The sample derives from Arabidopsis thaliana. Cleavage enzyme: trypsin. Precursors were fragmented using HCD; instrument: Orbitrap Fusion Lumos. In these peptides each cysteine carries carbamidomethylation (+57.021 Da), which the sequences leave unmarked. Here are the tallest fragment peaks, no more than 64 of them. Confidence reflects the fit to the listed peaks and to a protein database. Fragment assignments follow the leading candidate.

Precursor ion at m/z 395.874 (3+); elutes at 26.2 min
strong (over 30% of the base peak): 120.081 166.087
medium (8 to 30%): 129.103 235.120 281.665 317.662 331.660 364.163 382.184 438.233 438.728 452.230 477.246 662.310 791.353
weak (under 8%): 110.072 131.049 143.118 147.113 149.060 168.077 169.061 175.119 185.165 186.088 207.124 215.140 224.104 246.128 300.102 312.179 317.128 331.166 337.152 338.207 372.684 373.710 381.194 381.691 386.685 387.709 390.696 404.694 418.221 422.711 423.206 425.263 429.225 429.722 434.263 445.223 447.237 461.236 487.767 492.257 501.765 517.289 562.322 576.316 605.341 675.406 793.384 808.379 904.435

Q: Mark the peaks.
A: immonium H 110.072; immonium F 120.081; y1 166.087; b2-H2O 168.077; b2-NH3 169.061; b2 186.088; PH-CO internal 207.124; PH internal 235.120; b3-NH3 300.102; b3 317.128; b6-H2O++ 331.166; b6-NH3++ 331.660; PHE internal 364.163; b7++ 404.694; b4 445.223; b8-H2O++ 452.230; b8++ 461.236; PHEL internal 477.246; y8-NH3++ 492.257; b9-H2O++ 501.765; PHELV internal 576.316; b6-NH3 662.310; b7-NH3 791.353; b7 808.379; b8-NH3 904.435

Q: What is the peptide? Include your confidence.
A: QGMKPHELVF - confident, 99%

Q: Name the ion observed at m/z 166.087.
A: The ion at m/z 166.087 is y1, corresponding to the last residue (F), charge 1+.

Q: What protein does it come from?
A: Large ribosomal subunit protein eL6z (RPL6A, Q9FZ76), residues 224 to 233 (shared; other genes: 10).

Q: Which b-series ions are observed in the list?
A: b2, b3, b4, b7 and b8.